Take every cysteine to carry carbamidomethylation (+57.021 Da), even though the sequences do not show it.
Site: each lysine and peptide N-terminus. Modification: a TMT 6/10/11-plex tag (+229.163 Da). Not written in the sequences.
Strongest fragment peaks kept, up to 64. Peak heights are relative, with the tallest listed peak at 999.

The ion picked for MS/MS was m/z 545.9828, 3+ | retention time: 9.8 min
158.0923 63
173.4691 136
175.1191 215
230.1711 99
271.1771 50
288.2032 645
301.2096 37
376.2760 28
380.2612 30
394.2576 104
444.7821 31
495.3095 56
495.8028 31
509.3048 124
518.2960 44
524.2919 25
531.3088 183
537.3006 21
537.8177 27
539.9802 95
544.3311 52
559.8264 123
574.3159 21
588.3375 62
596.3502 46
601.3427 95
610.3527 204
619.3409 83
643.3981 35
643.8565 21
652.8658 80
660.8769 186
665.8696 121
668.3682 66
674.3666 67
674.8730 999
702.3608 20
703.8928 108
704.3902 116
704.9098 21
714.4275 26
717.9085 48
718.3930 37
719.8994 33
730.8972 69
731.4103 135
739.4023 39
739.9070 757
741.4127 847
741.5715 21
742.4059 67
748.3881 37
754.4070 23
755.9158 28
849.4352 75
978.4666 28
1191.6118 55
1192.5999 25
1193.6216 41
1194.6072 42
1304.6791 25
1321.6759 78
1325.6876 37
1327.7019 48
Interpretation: AKETETTELR
P(correct): 0.99
Mass error: +1.3 ppm
Matched intensity: 48%
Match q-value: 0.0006
Residues the ladder does not order: none
What each peak is: y1-NH3 at 158.09, y1 at 175.12, whole tag at 230.17, y2-NH3 at 271.18, y2 at 288.20, b1 at 301.21, b3(2+) at 394.26, b4(2+) at 444.78, b5(2+) at 509.30, y4 at 518.30, precursor-H2O(3+) at 539.98, b6(2+) at 559.83, b7-H2O(2+) at 601.34, b7(2+) at 610.35, y5 at 619.34, b8-H2O(2+) at 665.87, y9(2+) at 668.37, b8(2+) at 674.87, b9(2+) at 731.41, y6 at 748.39, y7 at 849.44, y8 at 978.47

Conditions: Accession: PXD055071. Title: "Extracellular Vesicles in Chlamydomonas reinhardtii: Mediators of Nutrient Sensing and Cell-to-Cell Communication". Organism: Chlamydomonas reinhardtii. Recorded for this sample: material: extracellular vesicles from culture medium. The enzyme used for digestion was trypsin. Mass spectrometer: Orbitrap Fusion. Fragmentation method: HCD.